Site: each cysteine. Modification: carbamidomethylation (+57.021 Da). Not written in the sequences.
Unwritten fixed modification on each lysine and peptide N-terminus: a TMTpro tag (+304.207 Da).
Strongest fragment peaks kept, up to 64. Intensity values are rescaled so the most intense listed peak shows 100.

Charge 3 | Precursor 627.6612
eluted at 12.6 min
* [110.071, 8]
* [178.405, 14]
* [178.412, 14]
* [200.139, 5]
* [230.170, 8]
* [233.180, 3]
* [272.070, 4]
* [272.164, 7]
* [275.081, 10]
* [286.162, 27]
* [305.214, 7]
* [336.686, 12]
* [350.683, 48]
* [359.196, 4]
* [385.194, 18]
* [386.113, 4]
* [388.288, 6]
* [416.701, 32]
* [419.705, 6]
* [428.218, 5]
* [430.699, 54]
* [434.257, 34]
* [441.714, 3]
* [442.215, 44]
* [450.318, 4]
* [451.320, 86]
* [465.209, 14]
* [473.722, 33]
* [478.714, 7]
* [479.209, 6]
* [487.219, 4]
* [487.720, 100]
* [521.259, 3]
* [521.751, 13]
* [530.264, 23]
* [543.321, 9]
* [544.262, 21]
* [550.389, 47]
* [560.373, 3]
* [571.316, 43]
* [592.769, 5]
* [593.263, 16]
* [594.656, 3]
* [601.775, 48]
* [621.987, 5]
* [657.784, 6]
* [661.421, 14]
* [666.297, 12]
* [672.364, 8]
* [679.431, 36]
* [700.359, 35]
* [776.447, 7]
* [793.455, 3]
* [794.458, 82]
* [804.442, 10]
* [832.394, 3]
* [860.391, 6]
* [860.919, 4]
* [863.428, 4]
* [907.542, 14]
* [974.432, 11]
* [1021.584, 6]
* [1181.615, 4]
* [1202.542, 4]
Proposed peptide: EHECNIDEVK (prob. 99%)
Mods: only the fixed ones; Chemical formula: C67[13C]14H131N17[15N]4O27S; Theoretical neutral mass: 1879.9595 Da; Explained intensity: 73%; Cleavages seen: 9 of 9; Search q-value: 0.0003; Protein match: Retinoblastoma-associated protein (RB1, P06400); Taxon: Homo sapiens
Ions assigned:
- 451.320: y1
- 550.389: y2
- 679.431: y3
- 794.458: y4
- 907.542: y5
- 1021.584: y6
- 1181.615: y7
- 434.257: b1
- 571.316: b2
- 286.162: b2++
- 700.359: b3
- 350.683: b3++
- 860.391: b4
- 430.699: b4++
- 974.432: b5
- 487.720: b5++
- 544.262: b6++
- 1202.542: b7
- 601.775: b7++
- 666.297: b8++
- 661.421: y3-H2O
- 776.447: y4-H2O
- 478.714: b5-H2O++
- 479.209: b5-NH3++
- 592.769: b7-H2O++
- 593.263: b7-NH3++
- 657.784: b8-NH3++
- 543.321: a2
- 672.364: a3
- 832.394: a4
- 621.987: precursor-NH3+++
- 275.081: int(CN)
- 110.071: immonium H
- 305.214: tag ion

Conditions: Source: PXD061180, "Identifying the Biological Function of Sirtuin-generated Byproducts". The sample under study is from Homo sapiens. The sample: strain: HCT116; material: cell lysate; extract: soluble fraction after 48-58 °C heat gradient; multiplexed treatments: water control, O-acetyl-ADP-ribose, ADP-ribose, nicotinamide, NAD, AMP (1 mM each). The proteins underwent trypsin digestion. Acquisition details: instrument Orbitrap Fusion Lumos, fragmentation HCD.